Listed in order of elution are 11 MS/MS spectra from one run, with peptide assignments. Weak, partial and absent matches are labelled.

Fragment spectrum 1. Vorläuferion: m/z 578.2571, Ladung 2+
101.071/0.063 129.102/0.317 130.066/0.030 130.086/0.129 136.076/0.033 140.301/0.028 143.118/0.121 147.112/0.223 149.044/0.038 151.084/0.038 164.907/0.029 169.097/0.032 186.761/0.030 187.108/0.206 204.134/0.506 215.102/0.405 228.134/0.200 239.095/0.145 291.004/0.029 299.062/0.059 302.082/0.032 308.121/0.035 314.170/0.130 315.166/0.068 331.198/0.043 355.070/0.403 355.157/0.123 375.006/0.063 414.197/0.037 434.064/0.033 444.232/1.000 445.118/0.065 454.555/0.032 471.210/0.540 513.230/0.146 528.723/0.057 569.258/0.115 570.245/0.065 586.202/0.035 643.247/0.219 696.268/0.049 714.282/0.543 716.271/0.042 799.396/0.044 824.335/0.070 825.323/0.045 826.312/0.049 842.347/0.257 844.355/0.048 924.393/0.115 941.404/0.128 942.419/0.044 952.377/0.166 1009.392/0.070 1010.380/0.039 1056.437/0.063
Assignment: VDVQAGAC(cam)EGK + a sodium ion in place of a proton (+21.982 Da) (site open)
Assignment confidence: probable
Ion assignments: 147.11 (y1+); 204.13 (y2+); 355.16 (y3+); 643.25 (y6+); 714.28 (y7+); 842.35 (y8+); 941.40 (y9+); 471.21 (y9++); 1056.44 (y10+); 528.72 (y10++); 215.10 (b2+); 314.17 (b3+); 952.38 (b9+); 1009.39 (b10+); 129.10 (y1-H2O+); 130.09 (y1-NH3+); 696.27 (y7-H2O+); 824.34 (y8-H2O+); 825.32 (y8-NH3+); 924.39 (y9-NH3+); 187.11 (a2+); 569.26 (parent-H2O++); 228.13 (VQ internal); 414.20 (DVQA internal); 101.07 (immonium Q)

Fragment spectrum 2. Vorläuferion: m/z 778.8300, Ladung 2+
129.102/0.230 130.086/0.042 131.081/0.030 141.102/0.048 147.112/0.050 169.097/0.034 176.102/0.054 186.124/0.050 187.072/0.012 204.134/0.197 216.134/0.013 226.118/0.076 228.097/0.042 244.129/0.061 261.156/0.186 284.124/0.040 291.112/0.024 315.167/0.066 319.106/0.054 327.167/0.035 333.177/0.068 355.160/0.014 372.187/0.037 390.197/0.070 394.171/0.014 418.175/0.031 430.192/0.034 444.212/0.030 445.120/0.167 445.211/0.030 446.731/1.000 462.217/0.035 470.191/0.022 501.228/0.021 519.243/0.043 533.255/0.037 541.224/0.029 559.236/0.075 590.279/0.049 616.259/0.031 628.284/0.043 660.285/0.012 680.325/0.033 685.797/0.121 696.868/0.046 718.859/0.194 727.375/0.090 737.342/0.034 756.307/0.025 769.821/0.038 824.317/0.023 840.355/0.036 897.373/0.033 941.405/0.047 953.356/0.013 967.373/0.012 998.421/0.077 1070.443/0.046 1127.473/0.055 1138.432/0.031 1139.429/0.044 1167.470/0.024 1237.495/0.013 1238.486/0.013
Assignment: ADDKETC(cam)FAEE(cam)GK
Assignment confidence: uncertain
Other contenders: ADDKETC(cam)FAE(cam)EGK [outside chance]
Ion assignments, assuming the first: 147.11 (y1+); 204.13 (y2+); 390.20 (y3+); 519.24 (y4+); 590.28 (y5+); 737.34 (y6+); 897.37 (y7+); 998.42 (y8+); 1127.47 (y9+); 628.28 (y10++); 685.80 (y11++); 187.07 (b2+); 430.19 (b4+); 559.24 (b5+); 660.29 (b6+); 967.37 (b8+); 1167.47 (b10+); 129.10 (y1-H2O+); 130.09 (y1-NH3+); 186.12 (y2-H2O+); 372.19 (y3-H2O+); 501.23 (y4-H2O+); 541.22 (b5-H2O+); 769.82 (parent-H2O++)

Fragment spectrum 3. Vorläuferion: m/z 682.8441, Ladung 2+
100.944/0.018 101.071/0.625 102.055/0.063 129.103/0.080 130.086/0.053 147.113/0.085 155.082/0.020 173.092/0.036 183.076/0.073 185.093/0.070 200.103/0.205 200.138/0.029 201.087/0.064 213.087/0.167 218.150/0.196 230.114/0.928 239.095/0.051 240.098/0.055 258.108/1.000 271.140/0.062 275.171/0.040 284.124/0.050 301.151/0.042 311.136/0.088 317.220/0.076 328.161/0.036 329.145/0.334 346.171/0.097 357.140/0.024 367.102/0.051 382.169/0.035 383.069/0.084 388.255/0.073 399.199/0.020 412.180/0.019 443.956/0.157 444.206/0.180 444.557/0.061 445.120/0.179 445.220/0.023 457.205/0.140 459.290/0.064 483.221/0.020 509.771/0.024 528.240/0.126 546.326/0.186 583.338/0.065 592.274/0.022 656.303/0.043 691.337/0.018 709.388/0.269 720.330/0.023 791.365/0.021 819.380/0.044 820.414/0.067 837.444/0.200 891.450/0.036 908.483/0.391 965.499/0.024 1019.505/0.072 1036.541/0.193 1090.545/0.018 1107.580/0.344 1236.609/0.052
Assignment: (cam)-AEAQAQYSAAVAK
Assignment confidence: favoured
Other contenders: AE(cam)AQAQYSAAVAK [outside chance]
Ion assignments, assuming the first: 147.11 (y1+); 218.15 (y2+); 317.22 (y3+); 388.26 (y4+); 459.29 (y5+); 546.33 (y6+); 709.39 (y7+); 837.44 (y8+); 908.48 (y9+); 1036.54 (y10+); 1107.58 (y11+); 258.11 (b2+); 329.15 (b3+); 457.21 (b4+); 528.24 (b5+); 656.30 (b6+); 129.10 (y1-H2O+); 130.09 (y1-NH3+); 200.14 (y2-H2O+); 820.41 (y8-NH3+); 891.45 (y9-NH3+); 509.77 (y10-H2O++); 1090.55 (y11-NH3+); 240.10 (b2-H2O+); 311.14 (b3-H2O+); 101.07 (a1+); 230.11 (a2+); 301.15 (a3+); 173.09 (EA-CO internal); 183.08 (EA-H2O internal); 200.10 (AQ internal); 201.09 (EA internal); 271.14 (AQA internal); 328.16 (QAQ internal); 399.20 (AQAQ internal); 102.06 (immonium E)

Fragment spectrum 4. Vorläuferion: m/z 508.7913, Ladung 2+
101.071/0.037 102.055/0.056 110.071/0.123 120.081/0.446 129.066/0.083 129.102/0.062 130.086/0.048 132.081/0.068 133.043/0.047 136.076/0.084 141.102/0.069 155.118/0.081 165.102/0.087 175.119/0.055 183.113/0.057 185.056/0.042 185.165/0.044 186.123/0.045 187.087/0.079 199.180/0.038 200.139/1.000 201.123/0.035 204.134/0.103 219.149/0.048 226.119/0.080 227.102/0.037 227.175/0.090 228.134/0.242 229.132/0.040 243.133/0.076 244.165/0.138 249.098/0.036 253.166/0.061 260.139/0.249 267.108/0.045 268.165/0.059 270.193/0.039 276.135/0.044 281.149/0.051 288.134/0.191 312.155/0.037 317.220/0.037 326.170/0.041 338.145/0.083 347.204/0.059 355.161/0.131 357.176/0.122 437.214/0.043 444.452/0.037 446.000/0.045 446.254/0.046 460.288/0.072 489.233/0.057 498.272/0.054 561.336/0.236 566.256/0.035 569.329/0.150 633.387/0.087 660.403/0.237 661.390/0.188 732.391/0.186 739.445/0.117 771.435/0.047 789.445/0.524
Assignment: (cam)-GLEVTITAR
Assignment confidence: favoured
Ion assignments: 175.12 (y1+); 347.20 (y3+); 460.29 (y4+); 561.34 (y5+); 660.40 (y6+); 789.45 (y7+); 228.13 (b2+); 357.18 (b3+); 229.13 (y2-NH3+); 200.14 (a2+); 102.06 (immonium E)

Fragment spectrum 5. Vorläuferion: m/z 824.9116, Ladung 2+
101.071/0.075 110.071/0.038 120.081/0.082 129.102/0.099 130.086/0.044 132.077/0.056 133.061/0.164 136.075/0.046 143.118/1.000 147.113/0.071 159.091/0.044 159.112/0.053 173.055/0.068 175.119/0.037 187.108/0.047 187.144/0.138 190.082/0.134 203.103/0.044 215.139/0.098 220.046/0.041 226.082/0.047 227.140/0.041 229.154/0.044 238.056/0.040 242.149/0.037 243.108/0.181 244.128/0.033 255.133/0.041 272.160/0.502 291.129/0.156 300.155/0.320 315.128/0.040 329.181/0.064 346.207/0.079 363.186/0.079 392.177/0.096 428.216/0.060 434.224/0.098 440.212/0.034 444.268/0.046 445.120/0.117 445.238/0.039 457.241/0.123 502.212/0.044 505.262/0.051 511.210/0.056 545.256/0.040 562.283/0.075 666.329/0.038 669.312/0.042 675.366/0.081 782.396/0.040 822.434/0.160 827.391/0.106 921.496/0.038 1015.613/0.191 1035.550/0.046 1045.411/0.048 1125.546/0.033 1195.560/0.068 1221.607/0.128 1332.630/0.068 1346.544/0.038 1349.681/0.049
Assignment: (cam)-LEQGENVFLQATDK
Assignment confidence: uncertain
Other contenders: LE(cam)QGENVFLQATDK [outside chance]
Ion assignments, assuming the first: 147.11 (y1+); 363.19 (y3+); 434.22 (y4+); 562.28 (y5+); 675.37 (y6+); 822.43 (y7+); 921.50 (y8+); 1035.55 (y9+); 1221.61 (y11+); 1349.68 (y12+); 300.16 (b2+); 428.22 (b3+); 827.39 (b7+); 129.10 (y1-H2O+); 130.09 (y1-NH3+); 244.13 (y2-H2O+); 545.26 (y5-NH3+); 1332.63 (y12-NH3+); 666.33 (y12-H2O++); 143.12 (a1+); 272.16 (a2+); 242.15 (LQ internal); 315.13 (EQG internal); 101.07 (immonium Q); 120.08 (immonium F)

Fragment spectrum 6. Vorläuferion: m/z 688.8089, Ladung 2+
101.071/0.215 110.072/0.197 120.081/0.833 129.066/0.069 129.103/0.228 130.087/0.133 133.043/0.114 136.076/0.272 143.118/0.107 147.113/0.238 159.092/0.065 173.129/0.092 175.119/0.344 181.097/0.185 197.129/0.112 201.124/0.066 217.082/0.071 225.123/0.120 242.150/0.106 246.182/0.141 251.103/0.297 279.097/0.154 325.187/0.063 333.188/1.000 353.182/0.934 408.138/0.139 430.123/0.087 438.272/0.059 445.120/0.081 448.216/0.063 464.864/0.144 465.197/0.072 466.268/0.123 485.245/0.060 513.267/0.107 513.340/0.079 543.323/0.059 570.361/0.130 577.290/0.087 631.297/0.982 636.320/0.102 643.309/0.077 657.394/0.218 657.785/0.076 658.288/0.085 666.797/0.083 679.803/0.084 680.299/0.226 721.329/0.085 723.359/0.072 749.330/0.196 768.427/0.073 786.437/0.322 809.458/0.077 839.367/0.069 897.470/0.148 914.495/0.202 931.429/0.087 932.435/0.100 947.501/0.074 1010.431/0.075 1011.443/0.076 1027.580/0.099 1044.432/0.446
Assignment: DYELLC(cam)LDGTR and a sodium ion in place of a proton (+21.982 Da), position not fixed by the fragments
Assignment confidence: probable
Ion assignments: 175.12 (y1+); 333.19 (y3+); 448.22 (y4+); 721.33 (y6+); 947.50 (y8+); 631.30 (y10++); 279.10 (b2+); 430.12 (b3+); 1044.43 (b8+); 251.10 (a2+); 679.80 (parent-H2O++); 680.30 (parent-NH3++); 133.04 (immonium C(cam)); 136.08 (immonium Y)

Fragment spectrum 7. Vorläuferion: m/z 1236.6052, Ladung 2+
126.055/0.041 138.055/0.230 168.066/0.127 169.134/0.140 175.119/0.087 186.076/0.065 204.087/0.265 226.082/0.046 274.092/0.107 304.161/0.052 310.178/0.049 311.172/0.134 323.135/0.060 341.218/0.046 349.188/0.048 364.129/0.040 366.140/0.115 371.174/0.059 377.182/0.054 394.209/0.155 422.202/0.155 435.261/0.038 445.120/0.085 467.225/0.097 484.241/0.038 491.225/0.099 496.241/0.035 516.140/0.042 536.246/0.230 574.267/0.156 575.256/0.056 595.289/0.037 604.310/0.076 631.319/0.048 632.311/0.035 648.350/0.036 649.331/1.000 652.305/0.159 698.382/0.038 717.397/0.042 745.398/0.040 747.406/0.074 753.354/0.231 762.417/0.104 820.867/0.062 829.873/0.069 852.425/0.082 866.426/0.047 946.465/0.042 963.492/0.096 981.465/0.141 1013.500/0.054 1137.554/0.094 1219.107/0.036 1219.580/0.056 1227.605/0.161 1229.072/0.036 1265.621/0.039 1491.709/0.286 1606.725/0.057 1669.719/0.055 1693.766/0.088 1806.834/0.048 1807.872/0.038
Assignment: (cam)-QGPVNLLSDPEQGVEVTGQYER
Assignment confidence: uncertain
Ion assignments: 175.12 (y1+); 304.16 (y2+); 467.23 (y3+); 595.29 (y4+); 652.31 (y5+); 753.35 (y6+); 852.43 (y7+); 981.47 (y8+); 1137.55 (y10+); 1265.62 (y11+); 1491.71 (y13+); 1606.73 (y14+); 1693.77 (y15+); 1806.83 (y16+); 226.08 (b2-NH3+); 323.14 (b3-NH3+); 422.20 (b4-NH3+); 536.25 (b5-NH3+); 648.35 (b6-H2O+); 649.33 (b6-NH3+); 762.42 (b7-NH3+); 963.49 (b9-H2O+); 1227.61 (parent-H2O++); 311.17 (PVN internal); 341.22 (NLL internal)

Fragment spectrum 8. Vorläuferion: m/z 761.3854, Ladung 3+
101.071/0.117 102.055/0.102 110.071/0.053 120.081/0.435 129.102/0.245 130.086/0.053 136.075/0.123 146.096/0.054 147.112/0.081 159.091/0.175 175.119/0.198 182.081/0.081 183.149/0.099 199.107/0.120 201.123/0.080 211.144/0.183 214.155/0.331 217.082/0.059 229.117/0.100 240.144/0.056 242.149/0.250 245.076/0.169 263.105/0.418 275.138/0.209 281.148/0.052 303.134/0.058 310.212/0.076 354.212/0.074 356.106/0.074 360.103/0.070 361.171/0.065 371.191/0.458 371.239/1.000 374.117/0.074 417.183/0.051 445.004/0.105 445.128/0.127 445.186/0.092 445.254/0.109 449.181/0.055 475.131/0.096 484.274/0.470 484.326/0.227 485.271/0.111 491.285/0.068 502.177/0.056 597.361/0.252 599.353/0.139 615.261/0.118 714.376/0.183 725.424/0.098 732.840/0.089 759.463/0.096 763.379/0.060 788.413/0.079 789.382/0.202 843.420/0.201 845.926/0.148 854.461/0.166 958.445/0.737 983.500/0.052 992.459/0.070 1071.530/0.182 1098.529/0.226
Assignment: (cam)-ALEILQEEDLIDEDDIPVR
Assignment confidence: favoured
Ion assignments: 175.12 (y1+); 371.24 (y3+); 484.33 (y4+); 599.35 (y5+); 714.38 (y6+); 843.42 (y7+); 958.45 (y8+); 1071.53 (y9+); 242.15 (b2+); 371.19 (b3+); 484.27 (b4+); 597.36 (b5+); 725.42 (b6+); 854.46 (b7+); 983.50 (b8+); 1098.53 (b9+); 354.21 (y3-NH3+); 101.07 (a1+); 214.16 (a2+); 183.15 (IP-CO internal); 201.12 (DL-CO internal); 211.14 (IP internal); 217.08 (ED-CO internal); 229.12 (DL internal); 245.08 (ED internal); 310.21 (IPV internal); 356.11 (EED-H2O internal); 360.10 (DED internal); 374.12 (EED internal); 475.13 (DEDD internal); 502.18 (QEED internal); 102.06 (immonium E)

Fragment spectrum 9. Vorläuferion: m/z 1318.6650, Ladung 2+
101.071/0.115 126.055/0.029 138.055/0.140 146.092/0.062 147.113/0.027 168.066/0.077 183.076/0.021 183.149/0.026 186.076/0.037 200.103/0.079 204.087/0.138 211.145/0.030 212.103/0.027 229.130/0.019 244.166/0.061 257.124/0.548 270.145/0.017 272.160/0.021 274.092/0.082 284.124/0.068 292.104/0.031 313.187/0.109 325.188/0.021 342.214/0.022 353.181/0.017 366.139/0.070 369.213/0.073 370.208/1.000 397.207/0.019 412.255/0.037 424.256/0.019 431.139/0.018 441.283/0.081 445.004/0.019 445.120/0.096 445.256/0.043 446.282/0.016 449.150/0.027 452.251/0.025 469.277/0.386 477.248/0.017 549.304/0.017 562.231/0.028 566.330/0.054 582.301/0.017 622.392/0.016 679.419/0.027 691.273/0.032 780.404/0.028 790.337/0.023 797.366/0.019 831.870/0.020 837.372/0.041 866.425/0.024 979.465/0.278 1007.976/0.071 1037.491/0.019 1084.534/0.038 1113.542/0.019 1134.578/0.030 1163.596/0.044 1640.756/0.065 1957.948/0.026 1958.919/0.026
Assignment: (cam)-AQLVPLPPSTYVEFTVSGTDC(cam)VAK
Assignment confidence: uncertain
Ion assignments: 147.11 (y1+); 477.25 (y4+); 837.37 (y8+); 1037.49 (y10+); 979.47 (y18++); 1084.53 (y20++); 257.12 (b2+); 370.21 (b3+); 469.28 (b4+); 566.33 (b5+); 679.42 (b6+); 353.18 (b3-NH3+); 452.25 (b4-NH3+); 549.30 (b5-NH3+); 101.07 (a1+); 229.13 (a2+); 342.21 (a3+); 441.28 (a4+); 183.15 (PL-CO internal); 211.15 (PL internal)

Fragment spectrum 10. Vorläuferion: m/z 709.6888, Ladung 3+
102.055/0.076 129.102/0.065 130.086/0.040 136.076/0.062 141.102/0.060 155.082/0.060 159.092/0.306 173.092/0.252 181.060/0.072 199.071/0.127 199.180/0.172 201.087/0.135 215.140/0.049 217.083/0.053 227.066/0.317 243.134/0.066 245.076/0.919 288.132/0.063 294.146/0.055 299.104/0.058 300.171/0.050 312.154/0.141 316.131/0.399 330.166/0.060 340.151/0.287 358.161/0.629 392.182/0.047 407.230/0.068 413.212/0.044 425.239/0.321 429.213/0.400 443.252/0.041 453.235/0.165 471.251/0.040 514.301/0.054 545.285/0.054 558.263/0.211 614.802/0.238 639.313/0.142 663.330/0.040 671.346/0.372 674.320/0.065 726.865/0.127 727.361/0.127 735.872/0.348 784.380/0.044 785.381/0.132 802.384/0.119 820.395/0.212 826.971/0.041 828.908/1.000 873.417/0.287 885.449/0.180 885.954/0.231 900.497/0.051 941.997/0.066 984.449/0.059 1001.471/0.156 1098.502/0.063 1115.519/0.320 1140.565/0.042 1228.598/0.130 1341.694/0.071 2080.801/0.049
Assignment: EDLIWELLNQAQEH(cam)FGK
Assignment confidence: favoured
Ion assignments: 545.29 (y4+); 674.32 (y5+); 802.38 (y6+); 873.42 (y7+); 1001.47 (y8+); 1115.52 (y9+); 558.26 (y9++); 1228.60 (y10+); 614.80 (y10++); 1341.69 (y11+); 671.35 (y11++); 735.87 (y12++); 828.91 (y13++); 885.45 (y14++); 942.00 (y15++); 245.08 (b2+); 358.16 (b3+); 471.25 (b4+); 129.10 (y1-H2O+); 130.09 (y1-NH3+); 784.38 (y6-H2O+); 984.45 (y8-NH3+); 1098.50 (y9-NH3+); 726.87 (y12-H2O++); 727.36 (y12-NH3++); 820.40 (y13-NH3++); 227.07 (b2-H2O+); 340.15 (b3-H2O+); 453.24 (b4-H2O+); 639.31 (b5-H2O+); 102.06 (a1+); 217.08 (a2+); 330.17 (a3+); 443.25 (a4+); 215.14 (EL-CO internal); 243.13 (EL internal); 288.13 (WE-CO internal); 300.17 (IW internal); 316.13 (WE internal); 429.21 (IWE internal); 159.09 (immonium W); 885.95 (y14++ M+1)

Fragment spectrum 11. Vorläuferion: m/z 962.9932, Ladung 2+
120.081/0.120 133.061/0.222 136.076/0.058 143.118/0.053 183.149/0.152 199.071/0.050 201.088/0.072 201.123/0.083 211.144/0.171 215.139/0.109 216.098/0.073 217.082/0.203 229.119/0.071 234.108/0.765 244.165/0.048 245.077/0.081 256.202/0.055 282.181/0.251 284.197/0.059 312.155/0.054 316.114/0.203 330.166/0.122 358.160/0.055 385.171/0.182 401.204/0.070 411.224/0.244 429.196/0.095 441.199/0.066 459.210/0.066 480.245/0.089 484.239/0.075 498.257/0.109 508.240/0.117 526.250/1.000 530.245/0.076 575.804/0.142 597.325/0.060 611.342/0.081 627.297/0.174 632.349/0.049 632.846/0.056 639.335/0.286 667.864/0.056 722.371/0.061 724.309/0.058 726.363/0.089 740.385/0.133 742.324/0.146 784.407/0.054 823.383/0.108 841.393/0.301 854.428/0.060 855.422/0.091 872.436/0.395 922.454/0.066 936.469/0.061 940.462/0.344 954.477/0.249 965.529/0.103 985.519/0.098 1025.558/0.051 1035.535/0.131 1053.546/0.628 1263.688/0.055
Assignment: VPTADLEDVLPLAEDITN
Assignment confidence: secure
Ion assignments: 133.06 (y1+); 234.11 (y2+); 872.44 (y8+); 985.52 (y9+); 484.24 (b5+); 597.33 (b6+); 726.36 (b7+); 841.39 (b8+); 940.46 (b9+); 1053.55 (b10+); 1263.69 (b12+); 216.10 (y2-H2O+); 217.08 (y2-NH3+); 330.17 (y3-NH3+); 854.43 (y8-H2O+); 823.38 (b8-H2O+); 922.45 (b9-H2O+); 1035.54 (b10-H2O+); 1025.56 (a10+); 954.48 (parent-NH3++); 183.15 (LP-CO internal); 201.09 (AE internal); 201.12 (DL-CO internal); 211.14 (LP internal); 215.14 (IT internal); 229.12 (DL internal); 245.08 (ED internal); 282.18 (PLA internal); 316.11 (AED internal); 358.16 (DLE internal); 385.17 (PTAD internal); 401.20 (TADL internal); 411.22 (PLAE internal); 429.20 (ADLE internal); 459.21 (EDIT internal); 498.26 (PTADL internal); 526.25 (PLAED internal); 627.30 (PTADLE internal); 639.34 (PLAEDI internal)

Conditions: Material from Homo sapiens was analysed. Recorded for this sample: material: blood plasma; clinical group: intubated premature infant with lung injury. Digestion: trypsin. Tandem mass spectra were obtained on Q Exactive by means of HCD fragmentation.